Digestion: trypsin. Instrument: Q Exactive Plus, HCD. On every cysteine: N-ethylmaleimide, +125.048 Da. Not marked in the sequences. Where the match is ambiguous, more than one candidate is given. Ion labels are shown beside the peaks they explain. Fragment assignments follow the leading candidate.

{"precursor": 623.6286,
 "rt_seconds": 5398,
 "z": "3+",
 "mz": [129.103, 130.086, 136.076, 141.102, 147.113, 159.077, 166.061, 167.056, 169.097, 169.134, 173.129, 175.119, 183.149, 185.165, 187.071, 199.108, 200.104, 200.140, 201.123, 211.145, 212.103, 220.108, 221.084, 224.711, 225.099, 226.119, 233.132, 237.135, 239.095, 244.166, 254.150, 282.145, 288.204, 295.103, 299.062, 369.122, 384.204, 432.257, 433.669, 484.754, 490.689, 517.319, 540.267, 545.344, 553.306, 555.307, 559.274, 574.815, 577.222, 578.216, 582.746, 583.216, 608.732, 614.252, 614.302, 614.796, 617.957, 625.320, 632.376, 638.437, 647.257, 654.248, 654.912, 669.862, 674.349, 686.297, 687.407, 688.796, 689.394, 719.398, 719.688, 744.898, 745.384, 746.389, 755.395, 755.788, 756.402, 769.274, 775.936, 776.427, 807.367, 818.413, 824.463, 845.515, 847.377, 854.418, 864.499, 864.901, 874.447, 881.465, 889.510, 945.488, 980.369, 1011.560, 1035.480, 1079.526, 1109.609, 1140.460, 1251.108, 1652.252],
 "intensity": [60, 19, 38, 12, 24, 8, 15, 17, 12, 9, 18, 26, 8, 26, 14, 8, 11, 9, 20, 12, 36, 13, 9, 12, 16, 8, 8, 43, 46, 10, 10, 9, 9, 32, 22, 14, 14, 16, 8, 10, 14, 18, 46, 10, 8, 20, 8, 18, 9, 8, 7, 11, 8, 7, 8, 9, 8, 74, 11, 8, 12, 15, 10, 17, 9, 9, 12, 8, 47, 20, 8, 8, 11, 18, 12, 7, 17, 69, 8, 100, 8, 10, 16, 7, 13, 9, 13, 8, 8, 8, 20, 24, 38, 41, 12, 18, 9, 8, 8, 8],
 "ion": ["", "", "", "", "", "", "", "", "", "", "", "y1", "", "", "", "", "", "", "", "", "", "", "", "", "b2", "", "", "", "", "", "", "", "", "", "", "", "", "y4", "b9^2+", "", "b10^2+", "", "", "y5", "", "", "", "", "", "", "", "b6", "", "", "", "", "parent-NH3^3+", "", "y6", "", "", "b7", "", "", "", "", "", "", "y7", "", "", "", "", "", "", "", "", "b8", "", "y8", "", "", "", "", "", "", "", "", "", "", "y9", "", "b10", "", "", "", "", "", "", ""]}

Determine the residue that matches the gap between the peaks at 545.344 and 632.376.
Taking the difference yields 87.032, in agreement with serine (S), residue mass 87.032.

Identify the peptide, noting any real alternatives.
SHGDGEADPNISGSLAVSR (0.99)

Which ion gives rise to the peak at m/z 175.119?
The ion at m/z 175.119 is y1, corresponding to the last residue (R), charge 1+.